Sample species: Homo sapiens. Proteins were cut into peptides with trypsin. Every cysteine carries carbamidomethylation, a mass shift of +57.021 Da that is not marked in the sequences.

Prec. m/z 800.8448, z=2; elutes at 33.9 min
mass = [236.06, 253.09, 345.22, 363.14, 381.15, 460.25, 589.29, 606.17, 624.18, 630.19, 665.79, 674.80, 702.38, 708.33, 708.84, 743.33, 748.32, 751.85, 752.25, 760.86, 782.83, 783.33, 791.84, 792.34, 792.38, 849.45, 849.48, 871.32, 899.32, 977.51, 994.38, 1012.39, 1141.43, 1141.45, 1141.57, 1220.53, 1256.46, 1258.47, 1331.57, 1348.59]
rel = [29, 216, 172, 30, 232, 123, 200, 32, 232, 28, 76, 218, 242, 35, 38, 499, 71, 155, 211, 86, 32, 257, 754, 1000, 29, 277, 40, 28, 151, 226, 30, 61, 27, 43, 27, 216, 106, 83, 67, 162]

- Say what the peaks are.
  345.22,y3
460.25,y4
589.29,y5
702.38,y6
849.45,y7
977.51,y8
1220.53,y9
1348.59,y10
674.80,y10²⁺
743.33,y11²⁺
253.09,b2
381.15,b3
624.18,b4
752.25,b5
899.32,b6
1012.39,b7
1141.43,b8
1256.46,b9
1331.57,y10-NH3
665.79,y10-H2O²⁺
363.14,b3-H2O
606.17,b4-H2O
994.38,b7-H2O
871.32,a6
751.85,parent-H3PO4²⁺
791.84,parent-H2O²⁺
792.34,parent-NH3²⁺

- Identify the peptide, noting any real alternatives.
    DHQY[Phospho]QFLEDAVR	99%

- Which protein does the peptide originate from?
  Transcription intermediary factor 1-beta (TRIM28, Q13263), residues 239 to 250.

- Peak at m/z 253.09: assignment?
  m/z 253.09 corresponds to b2, i.e. the first 2 residues (DH), charge 1+.